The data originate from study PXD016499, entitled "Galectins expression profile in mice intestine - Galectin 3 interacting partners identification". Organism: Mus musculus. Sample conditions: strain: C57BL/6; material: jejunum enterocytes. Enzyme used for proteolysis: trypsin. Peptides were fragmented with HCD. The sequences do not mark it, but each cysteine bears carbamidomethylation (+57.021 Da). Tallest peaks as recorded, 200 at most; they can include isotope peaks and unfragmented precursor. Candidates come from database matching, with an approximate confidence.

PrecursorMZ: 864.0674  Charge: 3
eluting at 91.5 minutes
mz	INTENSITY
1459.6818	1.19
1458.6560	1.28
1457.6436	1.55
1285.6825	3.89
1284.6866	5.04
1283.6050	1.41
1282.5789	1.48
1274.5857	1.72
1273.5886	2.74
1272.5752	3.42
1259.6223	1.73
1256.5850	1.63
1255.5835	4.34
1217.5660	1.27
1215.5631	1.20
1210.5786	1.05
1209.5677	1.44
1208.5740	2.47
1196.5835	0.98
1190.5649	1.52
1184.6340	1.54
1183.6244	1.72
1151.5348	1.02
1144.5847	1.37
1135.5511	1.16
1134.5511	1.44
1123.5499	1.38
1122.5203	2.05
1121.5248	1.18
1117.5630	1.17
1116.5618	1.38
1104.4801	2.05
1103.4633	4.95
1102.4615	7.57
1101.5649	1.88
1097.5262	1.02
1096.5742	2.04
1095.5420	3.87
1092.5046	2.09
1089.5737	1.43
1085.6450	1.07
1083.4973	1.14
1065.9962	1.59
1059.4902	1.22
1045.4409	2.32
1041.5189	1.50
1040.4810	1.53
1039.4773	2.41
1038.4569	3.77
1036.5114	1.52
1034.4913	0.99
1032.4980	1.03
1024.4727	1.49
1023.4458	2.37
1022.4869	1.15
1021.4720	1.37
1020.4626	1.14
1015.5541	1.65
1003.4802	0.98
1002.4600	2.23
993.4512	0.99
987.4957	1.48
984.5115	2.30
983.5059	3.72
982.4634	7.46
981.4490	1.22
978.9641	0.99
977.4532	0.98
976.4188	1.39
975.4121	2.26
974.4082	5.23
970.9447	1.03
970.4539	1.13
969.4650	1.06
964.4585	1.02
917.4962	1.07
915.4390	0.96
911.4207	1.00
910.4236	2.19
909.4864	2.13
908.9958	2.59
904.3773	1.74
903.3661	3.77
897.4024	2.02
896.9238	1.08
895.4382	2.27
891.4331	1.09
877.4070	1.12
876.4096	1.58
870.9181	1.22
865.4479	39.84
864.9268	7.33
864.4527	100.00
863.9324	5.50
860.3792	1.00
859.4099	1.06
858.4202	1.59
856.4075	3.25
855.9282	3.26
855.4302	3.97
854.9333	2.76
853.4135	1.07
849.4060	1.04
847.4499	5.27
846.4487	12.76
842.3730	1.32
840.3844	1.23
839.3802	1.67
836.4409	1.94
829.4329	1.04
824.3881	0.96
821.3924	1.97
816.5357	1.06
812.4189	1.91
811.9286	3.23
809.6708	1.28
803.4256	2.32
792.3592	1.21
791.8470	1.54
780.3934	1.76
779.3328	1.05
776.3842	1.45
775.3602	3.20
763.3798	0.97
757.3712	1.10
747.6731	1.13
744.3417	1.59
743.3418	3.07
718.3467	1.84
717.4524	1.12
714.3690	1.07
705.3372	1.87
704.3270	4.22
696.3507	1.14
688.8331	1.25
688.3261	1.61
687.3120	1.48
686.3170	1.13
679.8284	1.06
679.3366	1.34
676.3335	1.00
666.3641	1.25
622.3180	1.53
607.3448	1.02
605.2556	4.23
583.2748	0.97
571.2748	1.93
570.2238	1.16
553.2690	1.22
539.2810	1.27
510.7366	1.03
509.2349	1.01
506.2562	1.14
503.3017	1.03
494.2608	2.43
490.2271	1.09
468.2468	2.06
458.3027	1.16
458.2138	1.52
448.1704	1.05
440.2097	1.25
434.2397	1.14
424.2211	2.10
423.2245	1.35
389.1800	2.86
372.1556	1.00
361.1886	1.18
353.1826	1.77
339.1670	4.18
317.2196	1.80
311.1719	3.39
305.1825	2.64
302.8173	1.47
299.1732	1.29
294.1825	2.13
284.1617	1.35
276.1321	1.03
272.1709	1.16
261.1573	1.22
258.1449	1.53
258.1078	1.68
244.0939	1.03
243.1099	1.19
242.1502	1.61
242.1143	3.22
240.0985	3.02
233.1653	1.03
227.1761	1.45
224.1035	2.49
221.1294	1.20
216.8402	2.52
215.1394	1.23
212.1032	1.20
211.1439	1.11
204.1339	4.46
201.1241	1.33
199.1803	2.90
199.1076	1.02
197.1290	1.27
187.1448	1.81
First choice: [+42.0106]-QAFTDVATGSLGQGLGAACGM[+15.9949]AYTGK [0.90]
Molecular formula: C109H172N30O39S2
Calculated monoisotopic mass: 2589.1839 Da
Explained intensity: 21%
Backbone bonds with an ion: 22 of 25
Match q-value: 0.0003
From protein: Transketolase (Tkt, P40142)
Residues: 115-140
Taxon: Mus musculus
Observed mass: 2589.180 Da
Peak identities: y2 (204.1339), y3 (305.1825), y4 (468.2468), y5 (539.2810), y6 (686.3170), y7 (743.3418), y8 (903.3661), y9 (974.4082), y10 (1045.4409), y11 (1102.4615), y12 (1215.5631), y13 (1272.5752), y15 (1457.6436), b2 (242.1143), b3 (389.1800), b4 (490.2271), b5 (605.2556), b6 (704.3270), b7 (775.3602), b8 (876.4096), b10 (1020.4626), b12 (1190.5649), y6-CH4SO (622.3180), y7-CH4SO (679.3366), y10-CH4SO (981.4490), y13-CH4SO (1208.5740), y23-H2O++ (1092.5046), b2-H2O (224.1035), b3-NH3 (372.1556), b10-H2O (1002.4600), a3 (361.1886), a6 (676.3335), internal-LGA (242.1502), internal-GQG (243.1099), internal-GSL (258.1449), internal-LGQ (299.1732), y7 M+1 (744.3417), b8 M+1 (877.4070), y8 M+1 (904.3773), y9 M+1 (975.4121), y9 M+2 (976.4188), b10 M+1 (1021.4720), y11 M+1 (1103.4633), y13-CH4SO M+1 (1209.5677), y13-CH4SO M+2 (1210.5786), y13 M+1 (1273.5886), y13 M+2 (1274.5857), y15 M+1 (1458.6560)